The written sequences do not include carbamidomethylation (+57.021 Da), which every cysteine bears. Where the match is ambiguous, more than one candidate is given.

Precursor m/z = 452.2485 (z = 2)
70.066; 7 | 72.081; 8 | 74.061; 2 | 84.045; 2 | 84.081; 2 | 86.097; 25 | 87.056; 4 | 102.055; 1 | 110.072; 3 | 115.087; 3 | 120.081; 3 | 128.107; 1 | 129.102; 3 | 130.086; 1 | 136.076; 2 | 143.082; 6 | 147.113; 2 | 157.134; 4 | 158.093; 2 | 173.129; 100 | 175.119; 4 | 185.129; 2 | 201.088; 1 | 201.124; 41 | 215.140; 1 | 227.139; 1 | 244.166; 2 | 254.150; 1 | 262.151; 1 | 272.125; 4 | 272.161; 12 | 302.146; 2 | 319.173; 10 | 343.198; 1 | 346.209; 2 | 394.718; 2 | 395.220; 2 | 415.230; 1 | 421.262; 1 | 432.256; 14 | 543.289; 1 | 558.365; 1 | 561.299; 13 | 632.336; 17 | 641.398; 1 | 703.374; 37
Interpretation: SLAAEIGSR
Estimated confidence: 0.99
Next best: n/a
PTMs: none
Monoisotopic mass: 902.4821 Da
Explained intensity: 86%
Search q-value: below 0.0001
Protein match: 3-oxoacyl-[acyl-carrier-protein] reductase (fabG, Q0K8M1)
Residues the ladder does not order: S1-L2
Annotated peaks: 84.045 = immonium E-H2O, 86.097 = immonium L/I, 102.055 = immonium E, 115.087 = internal AA-CO, 143.082 = internal AA, 157.134 = internal LA-CO, 158.093 = y(1)-NH3, 173.129 = a(2), 175.119 = y(1), 185.129 = internal LA, 201.088 = internal AE, 201.124 = b(2), 244.166 = a(3), 254.150 = b(3)-H2O, 262.151 = y(2), 272.125 = internal AAE, 272.161 = b(3), 302.146 = y(3)-NH3, 319.173 = y(3), 343.198 = b(4), 415.230 = y(4)-NH3, 432.256 = y(4), 543.289 = y(5)-H2O, 561.299 = y(5), 632.336 = y(6), 703.374 = y(7)

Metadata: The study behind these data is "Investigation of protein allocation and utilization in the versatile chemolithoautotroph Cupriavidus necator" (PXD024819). In terms of species, the sample is from Cupriavidus necator H16. Sample conditions: strain: H16 (DSM 428); genome: GCA_000009285.2; material: whole cells; setting: chemostat steady state; medium: minimal medium, ammonium limitation (fructose carbon source); dilution rate: 0.20 per hour. Digestion was done with trypsin. The spectra come from Q Exactive HF, and fragmentation was by HCD.